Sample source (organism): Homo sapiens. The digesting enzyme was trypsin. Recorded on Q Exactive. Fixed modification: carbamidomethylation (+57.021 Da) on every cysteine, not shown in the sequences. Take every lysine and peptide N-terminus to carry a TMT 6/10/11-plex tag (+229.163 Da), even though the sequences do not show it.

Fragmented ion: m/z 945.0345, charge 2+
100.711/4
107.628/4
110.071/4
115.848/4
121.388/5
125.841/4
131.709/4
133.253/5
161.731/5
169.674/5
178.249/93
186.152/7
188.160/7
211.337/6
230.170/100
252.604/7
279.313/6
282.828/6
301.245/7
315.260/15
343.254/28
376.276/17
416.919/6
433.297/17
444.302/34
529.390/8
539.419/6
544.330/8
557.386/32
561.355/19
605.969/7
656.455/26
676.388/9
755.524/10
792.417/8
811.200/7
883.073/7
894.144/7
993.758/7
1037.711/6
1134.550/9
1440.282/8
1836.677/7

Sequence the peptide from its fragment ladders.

The precursor at m/z 945.0345 with charge 2+ has a neutral mass of 1888.054 Da.

y ladder, read from the C-terminal end, beginning with water plus a proton (19.018):
y1 376.276: +357.258 = K(+229.16)
y2 433.297: +57.021 = G
y3 561.355: +128.058 = Q
y4 676.388: +115.033 = D
y? 1134.550: +458.162 = unidentified residues
Delta (MH+ - last y): 754.51 = unidentified residues

b series, read from the N-terminus, starting from a proton (1.007):
b1 343.254: +342.247 = L/I with the terminal +229.16
b2 444.302: +101.048 = T
b3 557.386: +113.084 = L/I
b4 656.455: +99.069 = V
b5 755.524: +99.069 = V

These steps get as far as LTLVV[458.162 Da]DQGK, leaving the gaps open. Each L may be isoleucine.

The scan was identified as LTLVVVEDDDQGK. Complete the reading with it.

The gap of 458.162 is VEDD, calculated 458.165.
Peptide mass: 1888.056 Da (calculated).

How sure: confident
Annotated peaks:
tag ion	230.170
b2	444.302
b3	557.386
b1	343.254
b4	656.455
y3	561.355
y2	433.297
y1	376.276
a1	315.260
b5	755.524
y4	676.388
y8	1134.550
y3-NH3	544.330
a3	529.390